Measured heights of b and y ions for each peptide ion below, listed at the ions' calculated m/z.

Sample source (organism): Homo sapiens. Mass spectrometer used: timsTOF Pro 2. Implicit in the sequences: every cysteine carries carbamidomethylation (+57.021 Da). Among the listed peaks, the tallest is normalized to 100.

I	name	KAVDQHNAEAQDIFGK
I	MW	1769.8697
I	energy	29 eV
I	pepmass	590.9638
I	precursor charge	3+
M/Z         norm. int.  assignment
===================================
340.180     48          b6^2
351.203     44          y3
397.201     53          b7^2
414.235     38          b4
432.720     100         b8^2
464.287     29          y4
497.241     62          b9^2
532.760     27          b10^2
542.293     26          b5
579.314     60          y5
615.299     4           y11^2
654.302     53          b12^2
679.328     50          y12^2
679.352     40          b6
707.372     35          y6
710.844     51          b13^2
736.842     19          y13^2
778.409     45          y7
784.379     30          b14^2
786.376     55          y14^2
793.395     30          b7
812.889     43          b15^2
821.895     86          y15^2
864.432     17          b8
907.452     23          y8
978.489     33          y9
993.475     12          b9
1064.512    25          b10
1092.532    38          y10
1420.682    23          b13

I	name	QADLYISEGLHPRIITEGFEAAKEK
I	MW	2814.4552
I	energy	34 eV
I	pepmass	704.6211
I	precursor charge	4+
M/Z         norm. int.  assignment
===================================
276.155     39          y2
315.130     31          b3
404.250     24          y3
411.721     22          y7^2
428.214     26          b4
440.232     32          y8^2
475.287     33          y4
546.325     100         y5
555.277     31          y10^2
591.277     60          b5
611.819     33          y11^2
668.361     35          y12^2
675.367     55          y6
704.361     18          b6
746.412     43          y13^2
794.938     81          y14^2
797.423     64          b14^2
822.436     17          y7
863.468     69          y15^2
879.457     10          y8
904.489     20          b16^2
920.010     16          y16^2
948.521     56          y17^2
969.010     17          b17^2
977.457     24          b9
997.521     14          b18^2
1008.500    15          y9
1013.042    30          y18^2
1056.558    88          y19^2
1109.547    11          y10
1113.100    31          y20^2
1194.632    29          y21^2
1222.631    22          y11
1308.687    26          y23^2
1588.869    25          y14

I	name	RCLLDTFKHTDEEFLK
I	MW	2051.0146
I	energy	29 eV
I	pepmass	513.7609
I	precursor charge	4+
M/Z         norm. int.  assignment
===================================
260.197     3           y2
317.139     55          b2
407.265     19          y3
430.223     100         b3
509.746     47          y8^2
536.308     23          y4
543.307     69          b4
573.793     52          y9^2
636.830     38          b10^2
647.327     50          y10^2
658.334     65          b5
665.350     30          y5
694.343     42          b11^2
697.851     40          y11^2
755.365     52          y12^2
758.864     40          b12^2
759.382     48          b6
780.377     15          y6
823.386     59          b13^2
868.449     24          y14^2
881.425     38          y7
896.920     27          b14^2
906.450     11          b7
1018.484    53          y8
1034.545    20          b8
1146.579    32          y9

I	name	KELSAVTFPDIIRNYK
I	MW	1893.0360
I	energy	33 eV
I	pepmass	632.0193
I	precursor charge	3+
M/Z         norm. int.  assignment
===================================
258.145     33          b2
310.176     43          y2
365.211     59          b7^2
371.229     14          b3
403.748     98          y6^2
424.219     60          y3
458.261     51          b4
509.788     100         y8^2
529.298     59          b5
580.320     65          y4
583.322     45          y9^2
601.327     10          b11^2
628.366     50          b6
633.846     98          y10^2
683.380     78          y11^2
693.404     44          y5
718.898     86          y12^2
729.414     32          b7
762.414     54          y13^2
792.941     50          b14^2
806.488     32          y6
818.956     56          y14^2
874.473     40          b15^2
876.483     42          b8
883.478     57          y15^2
921.515     37          y7
1018.568    42          y8
1088.562    30          b10
1165.636    42          y9
1201.646    38          b11
1266.684    28          y10
1365.753    20          y11

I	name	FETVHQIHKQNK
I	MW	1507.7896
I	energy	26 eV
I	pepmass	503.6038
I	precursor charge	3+
M/Z         norm. int.  assignment
===================================
277.118     54          b2
378.166     40          b3
496.751     91          b8^2
516.789     79          y8^2
517.309     53          y4
616.847     53          y10^2
654.368     39          y5
681.368     74          y11^2
681.849     100         b11^2
742.352     23          b6
767.452     60          y6
895.511     48          y7
1032.570    17          y8

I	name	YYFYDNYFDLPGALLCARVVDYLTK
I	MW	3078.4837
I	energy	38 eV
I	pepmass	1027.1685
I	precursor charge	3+
M/Z         norm. int.  assignment
===================================
327.134     62          b2
474.202     55          b3
637.266     40          b4
752.293     49          b5
838.464     77          y15^2
866.336     66          b6
952.519     38          y17^2
1026.053    100         y18^2
1029.399    51          b7
1107.585    53          y19^2
1164.606    75          y20^2
1176.467    6           b8
1222.120    23          y21^2
1224.641    59          y10
1303.652    32          y22^2
1377.186    90          y23^2